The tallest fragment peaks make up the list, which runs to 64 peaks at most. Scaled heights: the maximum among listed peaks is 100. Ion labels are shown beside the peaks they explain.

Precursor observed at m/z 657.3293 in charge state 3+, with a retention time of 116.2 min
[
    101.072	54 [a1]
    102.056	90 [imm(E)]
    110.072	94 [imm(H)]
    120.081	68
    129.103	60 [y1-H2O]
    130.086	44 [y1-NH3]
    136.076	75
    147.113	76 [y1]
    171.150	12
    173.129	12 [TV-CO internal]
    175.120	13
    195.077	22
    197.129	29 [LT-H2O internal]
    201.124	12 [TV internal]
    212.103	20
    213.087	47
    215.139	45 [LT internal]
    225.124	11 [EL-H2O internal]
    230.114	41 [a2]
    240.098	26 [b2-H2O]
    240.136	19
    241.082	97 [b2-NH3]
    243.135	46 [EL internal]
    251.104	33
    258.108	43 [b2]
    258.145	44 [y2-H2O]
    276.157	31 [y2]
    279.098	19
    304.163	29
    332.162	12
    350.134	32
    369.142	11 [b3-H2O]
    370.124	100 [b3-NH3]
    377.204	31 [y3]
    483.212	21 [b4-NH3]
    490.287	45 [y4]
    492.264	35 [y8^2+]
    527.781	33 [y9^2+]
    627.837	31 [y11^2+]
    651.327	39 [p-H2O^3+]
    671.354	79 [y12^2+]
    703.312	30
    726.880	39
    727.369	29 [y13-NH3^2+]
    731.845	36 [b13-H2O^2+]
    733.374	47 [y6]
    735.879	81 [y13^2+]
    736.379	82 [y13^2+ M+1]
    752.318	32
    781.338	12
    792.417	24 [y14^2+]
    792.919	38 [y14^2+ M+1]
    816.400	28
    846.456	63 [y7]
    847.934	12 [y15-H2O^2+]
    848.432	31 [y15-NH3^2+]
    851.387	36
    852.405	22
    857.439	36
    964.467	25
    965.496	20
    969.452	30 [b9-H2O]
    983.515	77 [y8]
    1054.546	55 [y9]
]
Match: QEELESTVAHIQDLTEK
Assignment confidence: 99%
Modifications: none
Chemical formula: C83H136N22O33
Monoisotopic mass: 1968.9640 Da
Precursor mass error: +1.0 ppm
Bonds covered: 13 of 16
Protein: Nesprin-2 (SYNE2, Q8WXH0)
Protein positions: 3300-3316
Neutral mass: 1968.966 Da
Order taken from the database: Q1-E2, T7-V8, Q12-D13

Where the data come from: The sample derives from Homo sapiens. Recorded for this sample: material: cell line. The digesting enzyme was trypsin. Precursor fragmentation: HCD.